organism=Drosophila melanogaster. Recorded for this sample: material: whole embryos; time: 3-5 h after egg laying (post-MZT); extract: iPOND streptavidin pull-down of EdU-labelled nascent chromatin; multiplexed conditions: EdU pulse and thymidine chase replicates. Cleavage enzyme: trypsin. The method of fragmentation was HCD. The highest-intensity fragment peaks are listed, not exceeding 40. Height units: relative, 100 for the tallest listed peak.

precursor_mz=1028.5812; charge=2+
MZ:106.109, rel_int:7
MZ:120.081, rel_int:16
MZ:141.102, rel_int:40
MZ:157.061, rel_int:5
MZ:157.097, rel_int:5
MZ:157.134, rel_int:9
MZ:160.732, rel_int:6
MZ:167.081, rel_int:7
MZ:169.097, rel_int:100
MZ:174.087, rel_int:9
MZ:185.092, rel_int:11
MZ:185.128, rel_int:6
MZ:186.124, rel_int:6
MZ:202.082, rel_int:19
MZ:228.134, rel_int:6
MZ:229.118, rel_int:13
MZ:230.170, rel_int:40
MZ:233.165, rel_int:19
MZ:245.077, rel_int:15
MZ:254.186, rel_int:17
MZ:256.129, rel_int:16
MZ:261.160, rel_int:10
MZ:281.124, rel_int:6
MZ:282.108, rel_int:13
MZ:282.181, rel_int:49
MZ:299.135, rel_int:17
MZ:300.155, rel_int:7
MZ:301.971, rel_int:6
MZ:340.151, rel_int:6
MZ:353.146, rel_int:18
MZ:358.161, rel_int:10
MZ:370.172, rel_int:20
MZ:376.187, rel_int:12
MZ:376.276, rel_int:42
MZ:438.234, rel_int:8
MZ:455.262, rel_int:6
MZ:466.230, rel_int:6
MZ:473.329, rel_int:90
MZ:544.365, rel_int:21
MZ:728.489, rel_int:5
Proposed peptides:
  NSPAIIFIDEIDAIAPK[+229.1629] | high, 85%
Modifications: a TMT 6/10/11-plex tag on K17; Calculated mass: 2055.1455 Da; Precursor mass error: +1.1 ppm; Share of listed intensity explained: 58%; Backbone bonds with an ion: 7 of 16; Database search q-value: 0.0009; Observed mass: 2055.148 Da
Peaks accounted for:
- imm(F), 120.08
- a2, 174.09
- b2, 202.08
- whole tag, 230.17
- SPA internal, 256.13
- b3-H2O, 281.12
- b3-NH3, 282.11
- PAI internal, 282.18
- b3, 299.14
- IDA internal, 300.16
- IDE-H2O internal, 340.15
- b4-NH3, 353.15
- IDE internal, 358.16
- b4, 370.17
- FID internal, 376.19
- y1, 376.28
- b5-NH3, 466.23
- y2, 473.33
- y3, 544.37
- y5, 728.49